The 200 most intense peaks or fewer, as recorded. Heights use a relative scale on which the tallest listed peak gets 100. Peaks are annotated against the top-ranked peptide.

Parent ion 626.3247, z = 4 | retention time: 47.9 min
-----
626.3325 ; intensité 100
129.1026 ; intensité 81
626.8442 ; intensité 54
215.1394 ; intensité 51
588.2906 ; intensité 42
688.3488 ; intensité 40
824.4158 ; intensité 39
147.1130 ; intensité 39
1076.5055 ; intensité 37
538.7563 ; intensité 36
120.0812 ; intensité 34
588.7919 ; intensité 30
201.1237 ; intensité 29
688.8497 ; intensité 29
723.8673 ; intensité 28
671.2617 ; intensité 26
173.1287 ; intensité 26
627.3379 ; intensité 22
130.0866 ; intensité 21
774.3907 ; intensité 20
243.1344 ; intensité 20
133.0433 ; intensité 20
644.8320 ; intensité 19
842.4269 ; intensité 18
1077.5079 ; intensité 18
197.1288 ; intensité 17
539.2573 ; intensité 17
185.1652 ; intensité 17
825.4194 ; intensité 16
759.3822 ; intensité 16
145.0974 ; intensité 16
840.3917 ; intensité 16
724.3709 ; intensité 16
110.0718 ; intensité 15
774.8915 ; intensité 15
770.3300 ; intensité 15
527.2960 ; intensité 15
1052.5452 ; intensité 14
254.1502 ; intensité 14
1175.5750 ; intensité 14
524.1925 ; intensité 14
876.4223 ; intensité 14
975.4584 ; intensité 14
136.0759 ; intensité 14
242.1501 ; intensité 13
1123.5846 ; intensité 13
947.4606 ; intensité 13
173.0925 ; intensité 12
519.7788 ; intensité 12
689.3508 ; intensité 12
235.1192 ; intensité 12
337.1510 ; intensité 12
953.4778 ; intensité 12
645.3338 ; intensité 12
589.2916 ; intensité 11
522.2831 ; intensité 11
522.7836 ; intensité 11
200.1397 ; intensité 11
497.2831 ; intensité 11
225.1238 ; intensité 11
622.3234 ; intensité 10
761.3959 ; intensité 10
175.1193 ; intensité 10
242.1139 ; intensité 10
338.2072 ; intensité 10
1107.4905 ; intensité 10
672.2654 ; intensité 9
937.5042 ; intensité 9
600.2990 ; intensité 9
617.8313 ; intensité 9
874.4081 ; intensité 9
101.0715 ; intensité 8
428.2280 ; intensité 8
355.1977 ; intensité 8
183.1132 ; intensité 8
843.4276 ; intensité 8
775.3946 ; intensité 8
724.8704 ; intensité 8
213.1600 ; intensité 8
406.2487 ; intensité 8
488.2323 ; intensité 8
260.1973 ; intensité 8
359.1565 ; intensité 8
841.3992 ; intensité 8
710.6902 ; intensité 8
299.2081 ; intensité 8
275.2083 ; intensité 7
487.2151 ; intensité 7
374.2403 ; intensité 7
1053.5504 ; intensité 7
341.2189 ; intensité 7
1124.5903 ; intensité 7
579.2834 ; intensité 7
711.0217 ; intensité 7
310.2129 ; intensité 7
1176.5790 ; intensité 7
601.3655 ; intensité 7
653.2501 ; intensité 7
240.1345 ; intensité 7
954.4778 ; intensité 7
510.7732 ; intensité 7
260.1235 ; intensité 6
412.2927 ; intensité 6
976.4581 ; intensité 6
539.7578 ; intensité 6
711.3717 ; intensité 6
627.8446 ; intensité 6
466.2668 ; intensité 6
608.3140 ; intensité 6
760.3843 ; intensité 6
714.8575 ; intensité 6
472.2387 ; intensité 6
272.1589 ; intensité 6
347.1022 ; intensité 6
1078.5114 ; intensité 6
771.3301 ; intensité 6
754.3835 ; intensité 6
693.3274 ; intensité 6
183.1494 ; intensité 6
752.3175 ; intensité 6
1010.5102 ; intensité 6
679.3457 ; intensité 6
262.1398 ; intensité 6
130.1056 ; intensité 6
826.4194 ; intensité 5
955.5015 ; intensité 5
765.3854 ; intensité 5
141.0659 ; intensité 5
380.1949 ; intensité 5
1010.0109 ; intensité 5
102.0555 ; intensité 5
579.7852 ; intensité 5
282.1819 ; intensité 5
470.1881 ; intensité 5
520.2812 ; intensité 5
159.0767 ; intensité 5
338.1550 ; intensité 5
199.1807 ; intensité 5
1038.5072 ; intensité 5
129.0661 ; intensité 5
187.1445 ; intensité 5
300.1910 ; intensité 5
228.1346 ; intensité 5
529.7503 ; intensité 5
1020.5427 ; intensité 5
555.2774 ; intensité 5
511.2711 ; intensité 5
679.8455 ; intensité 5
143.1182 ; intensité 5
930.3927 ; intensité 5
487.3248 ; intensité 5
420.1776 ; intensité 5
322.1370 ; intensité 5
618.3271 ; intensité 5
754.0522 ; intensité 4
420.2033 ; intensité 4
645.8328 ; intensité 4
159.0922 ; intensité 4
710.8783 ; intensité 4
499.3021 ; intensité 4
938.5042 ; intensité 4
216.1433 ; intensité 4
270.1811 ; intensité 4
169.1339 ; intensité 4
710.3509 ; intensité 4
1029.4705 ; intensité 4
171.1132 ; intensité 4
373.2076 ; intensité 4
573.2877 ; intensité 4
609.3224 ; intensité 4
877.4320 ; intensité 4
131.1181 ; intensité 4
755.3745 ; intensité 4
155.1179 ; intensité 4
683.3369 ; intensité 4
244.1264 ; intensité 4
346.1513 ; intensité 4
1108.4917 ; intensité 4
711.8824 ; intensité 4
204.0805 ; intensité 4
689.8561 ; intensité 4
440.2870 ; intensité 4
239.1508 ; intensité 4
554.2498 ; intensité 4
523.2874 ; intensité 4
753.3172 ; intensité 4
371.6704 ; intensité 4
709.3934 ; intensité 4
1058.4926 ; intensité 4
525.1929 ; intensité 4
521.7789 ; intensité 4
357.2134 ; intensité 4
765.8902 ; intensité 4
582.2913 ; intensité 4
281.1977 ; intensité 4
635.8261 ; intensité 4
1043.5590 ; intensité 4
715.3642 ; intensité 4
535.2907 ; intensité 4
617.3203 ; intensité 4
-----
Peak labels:
mz,ion
147.1130,y1
275.2083,y2
406.2487,y3
535.2907,y4
622.3234,y5
759.3822,y6
380.1949,y6++
874.4081,y7
975.4584,y8
488.2323,y8++
1076.5055,y9
538.7563,y9++
1175.5750,y10
588.2906,y10++
644.8320,y11++
688.3488,y12++
723.8673,y13++
774.3907,y14++
1010.0109,y18++
754.0522,y20+++
243.1344,b2
842.4269,b7
129.1026,y1-H2O
130.0866,y1-NH3
1058.4926,y9-H2O
529.7503,y9-H2O++
579.2834,y10-H2O++
635.8261,y11-H2O++
679.3457,y12-H2O++
714.8575,y13-H2O++
765.3854,y14-H2O++
225.1238,b2-H2O
338.2072,b3-H2O
466.2668,b4-H2O
709.3934,b6-H2O
355.1977,b6-H2O++
824.4158,b7-H2O
937.5042,b8-H2O
519.7788,b9-H2O++
102.0555,a1
215.1394,a2
141.0659,int. AS-H2O
145.0974,int. TA-CO
159.0767,int. AS
173.0925,int. TA
173.1287,int. SL-CO
183.1132,int. SL-H2O
185.1652,int. LV-CO
201.1237,int. SL
213.1600,int. LV
242.1139,int. TAS-H2O
242.1501,int. IQ
254.1502,int. ASL-H2O
260.1235,int. TAS
272.1589,int. ASL
282.1819,int. SLV-H2O
300.1910,int. SLV
359.1565,int. KDD
373.2076,int. ITAS
472.2387,int. KDDI
487.2151,int. QKDD
101.0715,immonium Q
110.0718,immonium H
130.1056,y1-H2O iso1
216.1433,a2 iso1
520.2812,b9-H2O++ iso1
539.2573,y9++ iso1
539.7578,y9++ iso2
579.7852,y10-H2O++ iso1
588.7919,y10++ iso1
589.2916,y10++ iso2
645.3338,y11++ iso1
645.8328,y11++ iso2
679.8455,y12-H2O++ iso1
688.8497,y12++ iso1
689.3508,y12++ iso2
689.8561,y12++ iso3
715.3642,y13-H2O++ iso1
724.3709,y13++ iso1
724.8704,y13++ iso2
754.3835,y20+++ iso1
760.3843,y6 iso1
765.8902,y14-H2O++ iso1
774.8915,y14++ iso1
775.3946,y14++ iso2
825.4194,b7-H2O iso1
826.4194,b7-H2O iso2
843.4276,b7 iso1
938.5042,b8-H2O iso1
976.4581,y8 iso1
1010.5102,y18++ iso1
1077.5079,y9 iso1
1078.5114,y9 iso2
1176.5790,y10 iso1
Potential peptides:
* ELIQKDDITASLVTTDHSEMKK, probability 99%
Molecular formula: C106H180N28O39S | Precursor error: +0.5 ppm | Backbone bonds with an ion: 17 of 21 | Source protein: Tyrosine-protein phosphatase non-receptor type 23 (PTPN23, Q9H3S7)

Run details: organism=Homo sapiens. Sample conditions: material: kidney tissue; method: LC-MS/MS, Q Exactive HF. Proteolytic enzyme: trypsin. The peptide ions were fragmented by HCD.